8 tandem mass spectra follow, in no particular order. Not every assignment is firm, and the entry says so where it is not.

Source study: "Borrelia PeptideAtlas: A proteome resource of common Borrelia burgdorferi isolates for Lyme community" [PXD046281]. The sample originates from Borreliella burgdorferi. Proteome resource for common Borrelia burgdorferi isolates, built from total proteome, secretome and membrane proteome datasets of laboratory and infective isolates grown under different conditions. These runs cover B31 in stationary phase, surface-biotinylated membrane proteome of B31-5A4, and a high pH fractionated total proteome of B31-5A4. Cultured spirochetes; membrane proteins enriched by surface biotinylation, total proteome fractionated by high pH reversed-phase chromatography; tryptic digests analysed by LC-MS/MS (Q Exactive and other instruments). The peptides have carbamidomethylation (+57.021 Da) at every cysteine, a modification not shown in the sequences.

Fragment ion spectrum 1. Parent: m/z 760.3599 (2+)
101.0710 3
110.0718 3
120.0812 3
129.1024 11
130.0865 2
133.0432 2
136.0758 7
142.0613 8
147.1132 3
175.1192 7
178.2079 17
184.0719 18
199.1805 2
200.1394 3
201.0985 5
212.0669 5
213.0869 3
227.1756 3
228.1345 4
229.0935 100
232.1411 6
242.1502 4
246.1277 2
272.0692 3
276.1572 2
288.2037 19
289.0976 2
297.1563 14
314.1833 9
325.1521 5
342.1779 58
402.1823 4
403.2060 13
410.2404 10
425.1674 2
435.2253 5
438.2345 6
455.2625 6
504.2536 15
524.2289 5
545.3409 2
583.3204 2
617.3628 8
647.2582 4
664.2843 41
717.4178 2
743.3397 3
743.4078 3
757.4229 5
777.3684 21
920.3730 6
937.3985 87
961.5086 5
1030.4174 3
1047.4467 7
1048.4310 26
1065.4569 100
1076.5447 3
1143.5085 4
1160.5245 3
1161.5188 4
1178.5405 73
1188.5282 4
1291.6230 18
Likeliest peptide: no peptide assigned

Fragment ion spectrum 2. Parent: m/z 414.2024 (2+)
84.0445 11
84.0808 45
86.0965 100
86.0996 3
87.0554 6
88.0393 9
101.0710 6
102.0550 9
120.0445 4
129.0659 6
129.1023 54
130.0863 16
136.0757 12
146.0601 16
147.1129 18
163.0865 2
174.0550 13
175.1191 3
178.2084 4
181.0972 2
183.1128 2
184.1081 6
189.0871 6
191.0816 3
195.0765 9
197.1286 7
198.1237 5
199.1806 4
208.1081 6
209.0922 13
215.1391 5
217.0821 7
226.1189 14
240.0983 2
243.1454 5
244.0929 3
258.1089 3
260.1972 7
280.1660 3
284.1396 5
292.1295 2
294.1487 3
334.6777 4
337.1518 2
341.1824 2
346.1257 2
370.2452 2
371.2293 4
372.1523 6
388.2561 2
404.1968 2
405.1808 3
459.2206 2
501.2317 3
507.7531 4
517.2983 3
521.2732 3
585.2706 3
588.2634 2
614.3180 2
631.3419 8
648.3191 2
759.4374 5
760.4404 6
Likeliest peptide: KNAS[+79.9663]SIK
Confidence in the match: fair, 65%
Not ruled out: KNASS[+79.9663]IK (speculative, 30%)
These differ only in where the modification sits.
Peak labels (best match): imm. K-NH3 (84.0808), imm. L/I (86.0965), imm. N (87.0554), y1-H2O (129.1023), y1-NH3 (130.0863), y1 (147.1129), b2-NH3 (226.1189), b2 (243.1454), y2 (260.1972), y5-H2O^2+ (284.1396), y5 (585.2706)

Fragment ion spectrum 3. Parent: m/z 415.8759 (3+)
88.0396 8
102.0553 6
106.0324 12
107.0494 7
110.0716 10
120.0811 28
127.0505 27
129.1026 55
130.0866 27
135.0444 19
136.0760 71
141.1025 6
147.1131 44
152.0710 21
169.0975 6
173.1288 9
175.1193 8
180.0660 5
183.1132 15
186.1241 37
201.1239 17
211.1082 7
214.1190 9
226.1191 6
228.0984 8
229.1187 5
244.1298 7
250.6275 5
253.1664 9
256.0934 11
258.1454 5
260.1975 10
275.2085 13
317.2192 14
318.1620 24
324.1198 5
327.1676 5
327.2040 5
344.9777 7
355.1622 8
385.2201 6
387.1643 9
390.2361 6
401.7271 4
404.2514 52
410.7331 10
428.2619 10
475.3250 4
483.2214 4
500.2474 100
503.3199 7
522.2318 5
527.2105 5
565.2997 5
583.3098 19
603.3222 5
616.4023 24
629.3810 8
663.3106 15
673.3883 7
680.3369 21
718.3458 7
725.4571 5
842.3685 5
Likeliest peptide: no confident match

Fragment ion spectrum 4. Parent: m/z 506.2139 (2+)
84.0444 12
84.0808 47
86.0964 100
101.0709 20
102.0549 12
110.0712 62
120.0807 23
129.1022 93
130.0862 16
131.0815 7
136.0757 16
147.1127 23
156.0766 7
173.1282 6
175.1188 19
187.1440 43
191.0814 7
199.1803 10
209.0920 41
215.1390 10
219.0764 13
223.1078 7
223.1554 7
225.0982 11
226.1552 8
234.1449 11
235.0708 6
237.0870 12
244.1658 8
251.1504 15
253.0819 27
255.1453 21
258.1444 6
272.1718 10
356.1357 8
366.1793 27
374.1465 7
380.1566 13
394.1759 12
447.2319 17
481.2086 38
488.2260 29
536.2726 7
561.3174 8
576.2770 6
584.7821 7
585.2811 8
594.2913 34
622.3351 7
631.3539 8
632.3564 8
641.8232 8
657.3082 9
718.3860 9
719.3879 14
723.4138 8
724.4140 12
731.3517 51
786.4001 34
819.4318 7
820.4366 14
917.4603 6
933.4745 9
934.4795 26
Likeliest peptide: S[+79.9663]LISLY[+79.9663]R
Confidence in the match: good, 85%
Not ruled out: S[+79.9663]LIS[+79.9663]LYR (speculative, 15%)
These differ only in where the modification sits.
Peak labels (best match): imm. L/I (86.0964), imm. Y (136.0757), y1 (175.1188), y5^2+ (366.1793), b3 (394.1759), b4 (481.2086), b5-H2O (576.2770), b5 (594.2913), y5 (731.3517)

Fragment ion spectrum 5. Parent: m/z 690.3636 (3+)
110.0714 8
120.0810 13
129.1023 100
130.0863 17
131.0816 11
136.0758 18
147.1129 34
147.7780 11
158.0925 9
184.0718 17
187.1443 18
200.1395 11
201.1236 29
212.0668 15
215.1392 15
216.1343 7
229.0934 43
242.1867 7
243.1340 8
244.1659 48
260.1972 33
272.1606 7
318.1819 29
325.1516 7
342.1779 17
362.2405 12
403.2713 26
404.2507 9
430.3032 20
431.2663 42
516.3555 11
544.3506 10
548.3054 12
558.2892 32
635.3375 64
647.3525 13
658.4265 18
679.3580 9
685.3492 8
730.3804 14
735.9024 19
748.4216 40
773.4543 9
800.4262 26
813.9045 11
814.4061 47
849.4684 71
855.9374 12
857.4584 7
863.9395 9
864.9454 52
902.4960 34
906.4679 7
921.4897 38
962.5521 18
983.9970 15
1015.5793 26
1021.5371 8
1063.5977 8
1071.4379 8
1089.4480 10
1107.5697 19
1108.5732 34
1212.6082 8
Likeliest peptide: no peptide assigned

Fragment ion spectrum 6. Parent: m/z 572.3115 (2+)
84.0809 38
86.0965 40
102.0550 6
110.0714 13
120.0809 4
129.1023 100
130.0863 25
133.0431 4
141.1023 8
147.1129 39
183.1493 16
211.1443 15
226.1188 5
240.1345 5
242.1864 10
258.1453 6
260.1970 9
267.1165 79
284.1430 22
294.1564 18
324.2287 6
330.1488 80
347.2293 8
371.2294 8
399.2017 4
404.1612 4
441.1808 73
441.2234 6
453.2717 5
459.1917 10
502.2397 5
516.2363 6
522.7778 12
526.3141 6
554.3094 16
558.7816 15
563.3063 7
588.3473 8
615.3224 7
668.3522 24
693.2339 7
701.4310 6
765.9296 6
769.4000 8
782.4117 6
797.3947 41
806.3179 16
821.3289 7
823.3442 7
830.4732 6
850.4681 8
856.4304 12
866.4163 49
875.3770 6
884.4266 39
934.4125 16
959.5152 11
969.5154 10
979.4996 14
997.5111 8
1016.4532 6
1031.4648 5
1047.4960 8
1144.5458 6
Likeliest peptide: none found

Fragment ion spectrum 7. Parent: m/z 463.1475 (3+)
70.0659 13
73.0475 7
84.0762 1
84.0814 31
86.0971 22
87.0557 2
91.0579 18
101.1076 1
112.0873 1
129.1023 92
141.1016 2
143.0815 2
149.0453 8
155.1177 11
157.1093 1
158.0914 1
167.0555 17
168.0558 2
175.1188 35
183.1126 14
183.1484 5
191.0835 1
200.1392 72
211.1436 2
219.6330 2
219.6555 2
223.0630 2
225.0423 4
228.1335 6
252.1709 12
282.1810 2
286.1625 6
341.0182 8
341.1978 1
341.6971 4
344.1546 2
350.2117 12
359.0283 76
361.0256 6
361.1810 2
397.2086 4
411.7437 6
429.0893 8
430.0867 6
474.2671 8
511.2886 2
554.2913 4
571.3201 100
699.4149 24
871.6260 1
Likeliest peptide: unknown

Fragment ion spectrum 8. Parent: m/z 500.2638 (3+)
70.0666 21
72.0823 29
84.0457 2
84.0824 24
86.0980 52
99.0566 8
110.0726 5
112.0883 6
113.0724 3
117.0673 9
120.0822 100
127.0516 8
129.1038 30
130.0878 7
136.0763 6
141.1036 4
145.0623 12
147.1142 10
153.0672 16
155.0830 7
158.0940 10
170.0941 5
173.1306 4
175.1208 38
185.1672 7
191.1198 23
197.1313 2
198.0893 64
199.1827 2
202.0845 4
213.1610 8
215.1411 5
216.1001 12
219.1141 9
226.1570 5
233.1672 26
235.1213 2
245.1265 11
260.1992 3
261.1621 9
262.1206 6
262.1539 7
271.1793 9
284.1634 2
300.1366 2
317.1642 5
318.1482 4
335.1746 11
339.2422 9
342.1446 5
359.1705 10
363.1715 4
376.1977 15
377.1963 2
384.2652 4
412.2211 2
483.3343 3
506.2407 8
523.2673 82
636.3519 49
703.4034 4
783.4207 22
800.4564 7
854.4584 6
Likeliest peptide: not identified